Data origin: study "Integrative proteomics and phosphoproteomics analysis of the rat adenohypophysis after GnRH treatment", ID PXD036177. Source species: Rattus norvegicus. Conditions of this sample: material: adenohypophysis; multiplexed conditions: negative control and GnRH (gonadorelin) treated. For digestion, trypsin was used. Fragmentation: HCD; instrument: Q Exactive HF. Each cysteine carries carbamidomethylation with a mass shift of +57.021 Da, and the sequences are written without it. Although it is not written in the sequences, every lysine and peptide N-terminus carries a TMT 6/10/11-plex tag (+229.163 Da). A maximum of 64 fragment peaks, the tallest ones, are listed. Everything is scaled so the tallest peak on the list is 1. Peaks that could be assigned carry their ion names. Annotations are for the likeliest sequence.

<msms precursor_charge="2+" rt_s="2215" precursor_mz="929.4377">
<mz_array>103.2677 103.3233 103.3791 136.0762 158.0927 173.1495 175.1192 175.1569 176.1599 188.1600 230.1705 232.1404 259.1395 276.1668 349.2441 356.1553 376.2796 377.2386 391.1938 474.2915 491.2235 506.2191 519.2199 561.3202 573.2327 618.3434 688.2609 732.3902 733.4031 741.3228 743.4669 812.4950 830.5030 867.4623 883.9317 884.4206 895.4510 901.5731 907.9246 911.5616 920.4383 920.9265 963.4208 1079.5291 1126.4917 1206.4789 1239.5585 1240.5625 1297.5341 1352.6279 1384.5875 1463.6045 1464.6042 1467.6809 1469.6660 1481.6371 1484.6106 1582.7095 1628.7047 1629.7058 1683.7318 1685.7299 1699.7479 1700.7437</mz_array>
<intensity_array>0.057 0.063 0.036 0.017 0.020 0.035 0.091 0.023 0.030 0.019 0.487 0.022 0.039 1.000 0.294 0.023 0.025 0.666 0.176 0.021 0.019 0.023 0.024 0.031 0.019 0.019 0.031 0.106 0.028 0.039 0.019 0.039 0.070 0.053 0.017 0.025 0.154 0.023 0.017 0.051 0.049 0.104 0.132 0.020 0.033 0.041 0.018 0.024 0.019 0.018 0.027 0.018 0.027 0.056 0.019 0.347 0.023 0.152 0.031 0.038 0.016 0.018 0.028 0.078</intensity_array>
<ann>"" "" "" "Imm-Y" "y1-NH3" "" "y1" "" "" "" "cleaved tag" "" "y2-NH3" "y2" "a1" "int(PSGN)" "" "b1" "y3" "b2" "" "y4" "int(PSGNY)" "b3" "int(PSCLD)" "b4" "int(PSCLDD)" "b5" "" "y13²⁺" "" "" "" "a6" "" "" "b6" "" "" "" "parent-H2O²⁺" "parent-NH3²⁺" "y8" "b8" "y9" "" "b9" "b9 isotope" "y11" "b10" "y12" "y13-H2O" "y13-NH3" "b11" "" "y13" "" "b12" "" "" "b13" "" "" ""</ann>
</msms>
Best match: FPSGNYPSCLDDTR [0.99]
Elemental formula: C77[13C]4H121N20[15N]O27S | Monoisotopic mass: 1856.8566 Da | Precursor error: +2.3 ppm | Intensity explained: 83% | Cleavages seen: 12 of 13 | Protein: Glutathione S-transferase LANCL1 (Lancl1, Q9QX69) | Residues: 256-269 | Residues the ladder does not order: P7-S8